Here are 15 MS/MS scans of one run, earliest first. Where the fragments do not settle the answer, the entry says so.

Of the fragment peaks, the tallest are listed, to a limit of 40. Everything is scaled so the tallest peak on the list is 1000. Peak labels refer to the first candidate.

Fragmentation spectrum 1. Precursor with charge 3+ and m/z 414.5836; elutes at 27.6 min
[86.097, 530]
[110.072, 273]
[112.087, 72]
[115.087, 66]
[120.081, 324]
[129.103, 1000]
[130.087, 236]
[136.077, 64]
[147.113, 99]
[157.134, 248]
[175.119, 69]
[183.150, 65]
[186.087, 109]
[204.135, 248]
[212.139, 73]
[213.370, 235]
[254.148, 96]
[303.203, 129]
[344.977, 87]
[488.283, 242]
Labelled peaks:
  120.08 imm(F)
  129.10 b2²⁺
  130.09 y1-NH3
  147.11 y1
  186.09 internal GQ
  204.14 y2
  303.20 y3
  488.28 y5
Sequence: KKPPFGVGQVGK (90%)
Elemental formula: C58H96N16O14 | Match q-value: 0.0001

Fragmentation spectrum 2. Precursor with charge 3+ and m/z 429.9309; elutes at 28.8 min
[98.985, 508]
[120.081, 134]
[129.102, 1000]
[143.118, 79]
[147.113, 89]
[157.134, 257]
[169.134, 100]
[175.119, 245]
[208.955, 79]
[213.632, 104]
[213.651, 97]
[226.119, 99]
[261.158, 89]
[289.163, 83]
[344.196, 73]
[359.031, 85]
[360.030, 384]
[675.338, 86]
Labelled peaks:
  120.08 imm(F)
  129.10 y1-H2O
  147.11 y1
  261.16 y2
Sequence: KSGKPVFLVANK (60%)

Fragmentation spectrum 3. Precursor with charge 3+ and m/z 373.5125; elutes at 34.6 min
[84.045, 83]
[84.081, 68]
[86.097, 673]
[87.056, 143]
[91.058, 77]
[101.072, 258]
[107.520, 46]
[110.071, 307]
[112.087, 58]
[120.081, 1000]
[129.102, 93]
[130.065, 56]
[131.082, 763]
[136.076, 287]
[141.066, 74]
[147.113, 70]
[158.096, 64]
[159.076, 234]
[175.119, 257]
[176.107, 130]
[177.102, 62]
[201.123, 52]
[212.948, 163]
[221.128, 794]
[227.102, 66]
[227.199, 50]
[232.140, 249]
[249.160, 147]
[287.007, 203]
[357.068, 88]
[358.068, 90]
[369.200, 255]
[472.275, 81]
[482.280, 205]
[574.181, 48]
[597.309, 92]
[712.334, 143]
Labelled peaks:
  86.10 imm(L/I)
  110.07 imm(H)
  112.09 imm(R-NH3)
  120.08 imm(F)
  131.08 internal SA-CO
  141.07 internal SA-H2O
  158.10 y1-NH3
  159.08 internal SA
  175.12 y1
  221.13 a2
  232.14 y2
  369.20 y3
  482.28 y4
  597.31 y5
  712.33 y6
Sequence: TFSADDLHGR (99%)
Elemental formula: C47H71N15O17 | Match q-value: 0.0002

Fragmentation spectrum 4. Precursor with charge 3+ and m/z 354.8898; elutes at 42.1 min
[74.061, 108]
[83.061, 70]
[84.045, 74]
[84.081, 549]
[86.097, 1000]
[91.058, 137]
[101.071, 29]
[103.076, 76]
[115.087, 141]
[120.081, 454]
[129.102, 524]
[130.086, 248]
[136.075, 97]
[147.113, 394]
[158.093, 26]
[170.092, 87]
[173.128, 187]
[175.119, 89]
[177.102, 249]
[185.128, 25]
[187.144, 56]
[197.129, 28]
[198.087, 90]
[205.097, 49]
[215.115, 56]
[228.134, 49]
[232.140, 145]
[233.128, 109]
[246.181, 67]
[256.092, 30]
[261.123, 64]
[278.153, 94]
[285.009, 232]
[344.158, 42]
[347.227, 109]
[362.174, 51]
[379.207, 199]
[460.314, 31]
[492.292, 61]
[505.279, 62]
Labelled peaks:
  74.06 y1²⁺
  84.08 imm(K-NH3)
  86.10 imm(L/I)
  129.10 y1-H2O
  130.09 y1-NH3
  136.08 imm(Y)
  147.11 y1
  246.18 y2
  344.16 internal PYT-H2O
  347.23 y3
  362.17 internal PYT
  460.31 y4
Sequence: IKPYTLTVK (98%)
Elemental formula: C51H87N11O13 | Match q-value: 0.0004

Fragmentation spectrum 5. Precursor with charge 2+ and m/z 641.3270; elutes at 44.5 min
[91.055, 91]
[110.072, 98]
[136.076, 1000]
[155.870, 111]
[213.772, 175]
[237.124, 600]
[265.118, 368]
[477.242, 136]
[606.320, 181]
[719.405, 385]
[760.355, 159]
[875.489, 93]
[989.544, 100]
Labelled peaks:
  136.08 imm(Y)
  265.12 a2
  606.32 y6
  719.41 y7
  760.36 b7-NH3
  875.49 y9
  989.54 y10
Sequence: YENGVLTSAATR (90%)
Elemental formula: C54H88N16O20 | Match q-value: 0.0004

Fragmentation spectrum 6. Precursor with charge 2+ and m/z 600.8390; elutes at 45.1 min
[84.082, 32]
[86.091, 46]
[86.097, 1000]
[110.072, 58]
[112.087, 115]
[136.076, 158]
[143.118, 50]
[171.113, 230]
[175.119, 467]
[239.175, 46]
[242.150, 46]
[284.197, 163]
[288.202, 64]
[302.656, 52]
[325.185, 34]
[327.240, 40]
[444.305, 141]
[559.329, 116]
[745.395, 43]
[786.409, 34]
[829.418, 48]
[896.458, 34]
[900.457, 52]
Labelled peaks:
  86.10 imm(L/I)
  112.09 imm(R-NH3)
  143.12 a2
  171.11 b2
  175.12 y1
  242.15 internal GLA
  284.20 b3
  444.31 y3
  559.33 y4
  745.40 y6
  829.42 y7-NH3
  900.46 y8-NH3
Sequence: IGLATADDIRR (99%)
Elemental formula: C50H89N17O17 | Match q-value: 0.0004

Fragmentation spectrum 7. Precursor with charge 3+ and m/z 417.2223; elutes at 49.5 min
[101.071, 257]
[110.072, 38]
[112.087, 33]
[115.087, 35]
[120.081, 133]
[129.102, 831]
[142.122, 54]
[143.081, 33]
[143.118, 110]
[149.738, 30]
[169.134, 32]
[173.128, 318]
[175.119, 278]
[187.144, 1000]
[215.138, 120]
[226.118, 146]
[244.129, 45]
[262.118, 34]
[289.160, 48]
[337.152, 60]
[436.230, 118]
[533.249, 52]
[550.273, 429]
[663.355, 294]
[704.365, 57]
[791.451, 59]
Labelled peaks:
  112.09 imm(R-NH3)
  120.08 imm(F)
  175.12 y1
  187.14 a2
  215.14 b2
  244.13 internal DK
  262.12 internal NF
  289.16 y2
  436.23 y3
  533.25 y4-NH3
  550.27 y4
  663.36 y5
  791.45 y6
Sequence: TLEDKINFNR (99%)
Elemental formula: C54H88N16O18 | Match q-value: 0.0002

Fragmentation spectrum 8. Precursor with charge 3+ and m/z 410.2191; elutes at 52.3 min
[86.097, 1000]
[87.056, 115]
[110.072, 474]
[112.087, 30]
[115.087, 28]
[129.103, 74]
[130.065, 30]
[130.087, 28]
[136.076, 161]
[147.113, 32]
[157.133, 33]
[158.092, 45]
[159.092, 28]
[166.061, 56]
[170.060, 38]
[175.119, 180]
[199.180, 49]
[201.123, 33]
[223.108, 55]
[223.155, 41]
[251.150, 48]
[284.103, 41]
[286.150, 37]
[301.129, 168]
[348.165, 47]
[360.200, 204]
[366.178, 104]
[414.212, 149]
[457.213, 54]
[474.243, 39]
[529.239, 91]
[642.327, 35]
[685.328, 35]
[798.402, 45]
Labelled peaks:
  86.10 imm(L/I)
  87.06 imm(N)
  110.07 imm(H)
  112.09 imm(R-NH3)
  136.08 imm(Y)
  158.09 y1-NH3
  175.12 y1
  223.16 internal HL-CO
  251.15 internal HL
  286.15 y2-NH3
  301.13 internal YH
  360.20 y3
  366.18 internal HLD
  414.21 b3
  457.21 y4-NH3
  474.24 y4
  529.24 internal YHLD
  642.33 b5
  685.33 y6-NH3
Sequence: LYHLDLNGQR (90%); else LYHIDLNGQR (10%)
These differ only by I and L, which have the same mass.
Elemental formula: C54H85N17O16

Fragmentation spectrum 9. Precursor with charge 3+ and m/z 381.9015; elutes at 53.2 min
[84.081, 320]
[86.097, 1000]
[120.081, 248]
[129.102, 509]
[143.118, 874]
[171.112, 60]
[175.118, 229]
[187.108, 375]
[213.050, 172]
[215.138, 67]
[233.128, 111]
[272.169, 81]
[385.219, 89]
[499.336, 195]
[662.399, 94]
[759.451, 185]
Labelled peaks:
  84.08 imm(K-NH3)
  86.10 imm(L/I)
  143.12 a2
  171.11 b2
  175.12 y1
  215.14 internal LT
  272.17 y2
  499.34 y4
  662.40 y5
  759.45 y6
Sequence: GILTPYKVPR (99%)
Elemental formula: C54H90N14O13 | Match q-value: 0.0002

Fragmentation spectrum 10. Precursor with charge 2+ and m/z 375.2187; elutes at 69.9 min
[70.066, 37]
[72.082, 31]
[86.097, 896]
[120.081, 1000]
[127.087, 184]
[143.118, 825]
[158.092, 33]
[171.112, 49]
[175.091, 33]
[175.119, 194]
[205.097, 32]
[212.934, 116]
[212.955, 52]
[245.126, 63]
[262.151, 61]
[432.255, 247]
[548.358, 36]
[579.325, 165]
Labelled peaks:
  86.10 imm(L/I)
  120.08 imm(F)
  143.12 a2
  158.09 y1-NH3
  171.11 b2
  175.12 y1
  205.10 internal FG
  245.13 y2-NH3
  262.15 y2
  432.26 y4
  579.33 y5
Sequence: GLFGLSR (98%)
Elemental formula: C34H56N10O9 | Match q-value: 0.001

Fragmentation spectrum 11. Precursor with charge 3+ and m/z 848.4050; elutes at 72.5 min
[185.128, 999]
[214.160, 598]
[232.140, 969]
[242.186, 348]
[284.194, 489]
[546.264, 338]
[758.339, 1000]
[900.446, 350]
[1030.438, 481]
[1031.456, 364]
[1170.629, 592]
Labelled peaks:
  185.13 internal AL
  232.14 y2
  546.26 y5
  758.34 y7
  900.45 b8
  1030.44 y10
Sequence: RDEVGETLTQAEALSNAPDQADGR (60%)

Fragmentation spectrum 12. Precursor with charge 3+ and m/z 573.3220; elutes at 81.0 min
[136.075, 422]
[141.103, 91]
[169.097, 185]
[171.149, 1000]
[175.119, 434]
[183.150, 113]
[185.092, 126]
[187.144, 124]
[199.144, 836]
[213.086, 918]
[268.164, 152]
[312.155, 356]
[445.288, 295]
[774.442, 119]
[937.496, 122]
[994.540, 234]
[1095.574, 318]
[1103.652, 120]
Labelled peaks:
  136.08 imm(Y)
  171.15 a2
  175.12 y1
  185.09 internal PD-CO
  199.14 b2
  213.09 internal PD
  312.16 internal PDV
  445.29 y4
  774.44 y7
  937.50 y8
  994.54 y9
  1095.57 y10
Sequence: VVLPDVTGYTLDAAKR (90%)
Elemental formula: C77H128N20O24 | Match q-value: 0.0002

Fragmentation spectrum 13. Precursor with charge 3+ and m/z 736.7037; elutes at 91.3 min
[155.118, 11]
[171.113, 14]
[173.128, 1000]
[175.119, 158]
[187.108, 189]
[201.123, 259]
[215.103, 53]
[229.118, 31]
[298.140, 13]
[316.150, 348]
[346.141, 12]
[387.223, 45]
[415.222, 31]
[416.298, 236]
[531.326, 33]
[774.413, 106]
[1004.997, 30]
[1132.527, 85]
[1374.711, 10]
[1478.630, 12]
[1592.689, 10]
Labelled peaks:
  171.11 internal LG
  173.13 a2
  175.12 y1
  187.11 internal DV-CO
  201.12 b2
  215.10 internal DV
  229.12 internal ID
  298.14 b3-H2O
  316.15 b3
  346.14 internal DVM
  387.22 a4
  415.22 b4
  416.30 y3
  531.33 y4
  774.41 y13²⁺
Sequence: SIDVMDPTSELGRFEDKIR (90%)
Elemental formula: C94H154N26O33S | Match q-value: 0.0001

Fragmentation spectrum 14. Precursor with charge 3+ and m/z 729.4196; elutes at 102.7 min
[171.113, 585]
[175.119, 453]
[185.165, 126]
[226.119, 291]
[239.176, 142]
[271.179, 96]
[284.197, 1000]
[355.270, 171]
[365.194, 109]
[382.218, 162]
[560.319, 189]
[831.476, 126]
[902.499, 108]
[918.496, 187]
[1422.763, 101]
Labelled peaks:
  171.11 b2
  175.12 y1
  226.12 internal PQ
  271.18 y2-NH3
  284.20 b3
  382.22 internal PQR
  560.32 y5
  831.48 y8
  902.50 y16²⁺
  918.50 y9
  1422.76 y13
Sequence: IGLVPQRPFLFSGTIASNLR (90%)
Elemental formula: C101H164N28O26 | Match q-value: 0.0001

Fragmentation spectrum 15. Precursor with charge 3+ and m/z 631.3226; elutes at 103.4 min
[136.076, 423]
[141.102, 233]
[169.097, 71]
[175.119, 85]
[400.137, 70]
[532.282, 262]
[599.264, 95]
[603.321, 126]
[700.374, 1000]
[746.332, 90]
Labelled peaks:
  141.10 internal PA-CO
  169.10 internal PA
  175.12 y1
  532.28 y4
  603.32 y5
  700.37 y6
Sequence: SRASATTTTDTVPALPM[+15.9949]R (60%)

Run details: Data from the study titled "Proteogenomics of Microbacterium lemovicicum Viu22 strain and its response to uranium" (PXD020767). This sample is of Microbacterium sp. LEw-1055 origin. Sample conditions: strain: Viu22. The proteins had been digested by trypsin. Instrument for these spectra: Q Exactive HF.